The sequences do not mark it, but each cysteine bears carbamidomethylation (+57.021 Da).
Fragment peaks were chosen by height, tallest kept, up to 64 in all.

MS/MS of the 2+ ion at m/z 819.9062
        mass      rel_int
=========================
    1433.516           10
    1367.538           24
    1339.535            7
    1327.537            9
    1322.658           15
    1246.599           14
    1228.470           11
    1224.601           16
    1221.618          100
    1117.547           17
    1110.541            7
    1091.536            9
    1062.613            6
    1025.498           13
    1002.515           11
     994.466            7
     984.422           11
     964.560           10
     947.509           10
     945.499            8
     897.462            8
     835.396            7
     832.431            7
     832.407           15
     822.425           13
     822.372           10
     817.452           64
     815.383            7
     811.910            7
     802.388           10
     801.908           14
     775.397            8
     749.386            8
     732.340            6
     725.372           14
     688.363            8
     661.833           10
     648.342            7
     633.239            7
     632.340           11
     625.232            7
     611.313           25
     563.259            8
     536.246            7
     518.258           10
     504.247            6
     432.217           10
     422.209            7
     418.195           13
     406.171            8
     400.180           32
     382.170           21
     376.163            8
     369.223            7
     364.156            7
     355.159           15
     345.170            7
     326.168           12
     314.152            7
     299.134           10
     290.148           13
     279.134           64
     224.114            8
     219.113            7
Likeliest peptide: GASTTPVEFTQMIEK [90%]
PTMs: none
Precursor mass error: +0.5 ppm
Intensity explained: 27%
Measured neutral mass: 1637.798 Da
Labelled peaks: y5 = 648.342, y6 = 749.386, y8 = 1025.498, y10 = 1221.618, y10^2 = 611.313, y11 = 1322.658, y11^2 = 661.833, b5 = 418.195, y8-H2O^2 = 504.247, b4-H2O = 299.134, b5-H2O = 400.180

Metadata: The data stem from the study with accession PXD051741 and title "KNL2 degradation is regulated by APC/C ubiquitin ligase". Sample organism: Arabidopsis thaliana. GS-tagged KNL2 was affinity-purified on IgG magnetic beads from PSB-D cell extracts, separated by SDS-PAGE, and the gel lanes were sliced and digested in-gel with trypsin. Peptides were run on a C18 nanoLC coupled to a maXis plus UHR-QTOF with DDA and CID. Sample details: extract: IgG bead affinity purification, in-gel tryptic digest. Digestion protease: trypsin. The instrument was maXis.